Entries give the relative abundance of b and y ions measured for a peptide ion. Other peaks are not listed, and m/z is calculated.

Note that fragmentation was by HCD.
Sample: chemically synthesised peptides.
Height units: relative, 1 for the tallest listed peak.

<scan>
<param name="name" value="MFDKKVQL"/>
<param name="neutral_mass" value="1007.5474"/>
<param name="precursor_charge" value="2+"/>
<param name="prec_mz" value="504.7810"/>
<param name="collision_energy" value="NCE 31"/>
<mass>132.102 260.160 279.116 365.727 394.143 439.261 487.324 522.238 615.419 650.333 730.446 749.401 877.514</mass>
<i>0.13 0.12 0.21 0.11 0.15 0.68 0.27 0.06 0.41 0.09 1.00 0.28 0.62</i>
<annotation>"y1" "y2" "b2" "y6++" "b3" "y7++" "y4" "b4" "y5" "b5" "y6" "b6" "y7"</annotation>
</scan>

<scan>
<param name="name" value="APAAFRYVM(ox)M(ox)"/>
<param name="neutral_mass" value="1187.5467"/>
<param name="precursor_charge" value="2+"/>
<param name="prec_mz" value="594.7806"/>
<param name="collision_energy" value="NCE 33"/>
<mass>166.053 169.097 240.134 311.171 313.089 438.740 512.258 559.262 614.341 731.321 777.404 876.473 878.390 949.427 1020.464 1023.508 1117.517</mass>
<i>0.31 0.61 0.40 0.17 0.35 0.03 0.09 1.00 0.08 0.12 0.08 0.31 0.37 0.49 0.77 0.15 0.07</i>
<annotation>"y1" "b2" "b3" "b4" "y2" "b8++" "b9++" "y9++" "b6" "y5" "b7" "b8" "y6" "y7" "y8" "b9" "y9"</annotation>
</scan>

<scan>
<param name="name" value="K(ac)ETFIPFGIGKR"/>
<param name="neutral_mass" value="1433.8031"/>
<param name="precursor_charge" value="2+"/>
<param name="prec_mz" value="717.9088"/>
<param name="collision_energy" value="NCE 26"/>
<mass>175.119 300.155 360.235 387.735 401.203 530.341 548.271 568.335 661.356 677.409 774.462 887.546 1034.615 1135.662 1264.705</mass>
<i>0.03 0.18 0.05 0.01 0.11 0.03 0.14 0.07 0.12 0.01 1.00 0.16 0.13 0.29 0.04</i>
<annotation>"y1" "b2" "y3" "y7++" "b3" "y5" "b4" "y10++" "b5" "y6" "y7" "y8" "y9" "y10" "y11"</annotation>
</scan>

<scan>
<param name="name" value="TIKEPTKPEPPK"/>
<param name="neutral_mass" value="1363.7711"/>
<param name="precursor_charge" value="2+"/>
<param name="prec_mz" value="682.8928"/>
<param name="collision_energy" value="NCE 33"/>
<mass>147.113 215.139 244.166 341.218 343.234 447.258 472.277 567.314 575.827 796.456 893.509 1022.552 1024.567 1150.647</mass>
<i>0.11 0.11 0.15 0.57 0.07 0.10 0.41 0.28 0.49 0.09 1.00 0.34 0.16 0.20</i>
<annotation>"y1" "b2" "y2" "y3" "b3" "y8++" "b4" "y5" "y10++" "y7" "y8" "y9" "b9" "y10"</annotation>
</scan>

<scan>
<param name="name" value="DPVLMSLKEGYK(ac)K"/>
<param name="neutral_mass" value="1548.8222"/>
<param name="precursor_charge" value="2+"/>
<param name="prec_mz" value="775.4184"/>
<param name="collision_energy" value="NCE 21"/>
<mass>147.113 312.155 317.218 425.239 537.303 556.280 619.844 666.346 669.378 717.905 794.441 907.525 994.557 1013.534 1125.597 1238.681 1403.724</mass>
<i>0.07 0.15 0.07 0.16 0.08 0.09 0.13 0.03 0.04 1.00 0.09 0.03 0.17 0.03 0.23 0.10 0.04</i>
<annotation>"y1" "b3" "y2" "b4" "y4" "b5" "y10++" "y5" "y11++" "y12++" "y6" "y7" "y8" "b9" "y9" "y10" "b12"</annotation>
</scan>

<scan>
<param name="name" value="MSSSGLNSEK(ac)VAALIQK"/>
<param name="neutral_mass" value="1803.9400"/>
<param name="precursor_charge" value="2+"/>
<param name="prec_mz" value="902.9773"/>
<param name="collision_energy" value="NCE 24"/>
<mass>147.113 219.080 275.171 388.255 450.165 501.340 563.249 572.377 643.414 677.292 706.909 709.353 742.482 750.425 764.324 765.895 793.941 837.457 893.367 912.588 1041.630 1063.472 1128.662 1162.541 1233.578 1242.705 1304.615 1355.789 1412.811 1417.699 1499.843 1530.783</mass>
<i>0.14 0.04 0.46 0.51 0.04 0.49 0.18 0.45 0.68 0.13 0.04 0.06 0.42 0.12 0.04 0.03 0.33 0.05 0.05 0.39 0.28 0.05 0.71 0.20 0.07 1.00 0.16 0.13 0.23 0.18 0.05 0.12</i>
<annotation>"y1" "b2" "y2" "y3" "b5" "y4" "b6" "y5" "y6" "b7" "y13++" "b14++" "y7" "y14++" "b8" "b15++" "y15++" "y16++" "b9" "y8" "y9" "b10" "y10" "b11" "b12" "y11" "b13" "y12" "y13" "b14" "y14" "b15"</annotation>
</scan>

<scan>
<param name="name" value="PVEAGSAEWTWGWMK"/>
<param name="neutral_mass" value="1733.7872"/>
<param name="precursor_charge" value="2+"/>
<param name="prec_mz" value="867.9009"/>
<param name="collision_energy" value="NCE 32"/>
<mass>147.113 197.128 278.153 326.171 397.208 454.230 464.233 521.254 541.262 612.299 707.333 741.341 808.381 927.421 994.460 1028.468 1123.503 1194.540 1281.572 1338.594 1409.631 1538.673 1637.742</mass>
<i>0.13 1.00 0.28 0.69 0.21 0.03 0.18 0.55 0.03 0.03 0.46 0.08 0.35 0.04 0.29 0.03 0.19 0.18 0.14 0.39 0.32 0.35 0.06</i>
<annotation>"y1" "b2" "y2" "b3" "b4" "b5" "y3" "y4" "b6" "b7" "y5" "b8" "y6" "b9" "y7" "b10" "y8" "y9" "y10" "y11" "y12" "y13" "y14"</annotation>
</scan>